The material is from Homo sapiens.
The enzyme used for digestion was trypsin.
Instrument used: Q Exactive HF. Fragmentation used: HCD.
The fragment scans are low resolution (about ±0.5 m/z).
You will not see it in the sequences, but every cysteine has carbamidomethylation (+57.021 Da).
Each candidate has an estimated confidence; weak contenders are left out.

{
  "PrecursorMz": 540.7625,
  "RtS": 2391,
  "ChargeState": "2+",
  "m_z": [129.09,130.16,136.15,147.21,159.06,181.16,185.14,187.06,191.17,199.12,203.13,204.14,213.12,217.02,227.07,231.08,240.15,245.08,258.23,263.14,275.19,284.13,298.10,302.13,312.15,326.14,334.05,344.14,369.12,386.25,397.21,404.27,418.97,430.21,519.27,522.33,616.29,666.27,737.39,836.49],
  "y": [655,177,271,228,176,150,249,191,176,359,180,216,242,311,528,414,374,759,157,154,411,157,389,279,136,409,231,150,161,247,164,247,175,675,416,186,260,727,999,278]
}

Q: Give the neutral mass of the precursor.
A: Neutral mass = 2 × (m/z − 1.00728) = 1079.510 Da.

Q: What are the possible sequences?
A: EDVAFDEKK, probability 99%

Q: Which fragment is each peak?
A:
y1-H2O 129.09
y1 147.21
a2 217.02
b2-H2O 227.07
b2 245.08
y2-NH3 258.23
y2 275.19
b3-H2O 326.14
b3 344.14
y6(2+) 369.12
y3-H2O 386.25
b4-H2O 397.21
y3 404.27
y7(2+) 418.97
y4 519.27
y5 666.27
y6 737.39
y7 836.49

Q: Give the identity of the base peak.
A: The ion observed at m/z 737.39 is y6. It represents the last 6 residues (AFDEKK), charge 1+.

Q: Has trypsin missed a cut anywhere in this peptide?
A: 1 missed: after K8.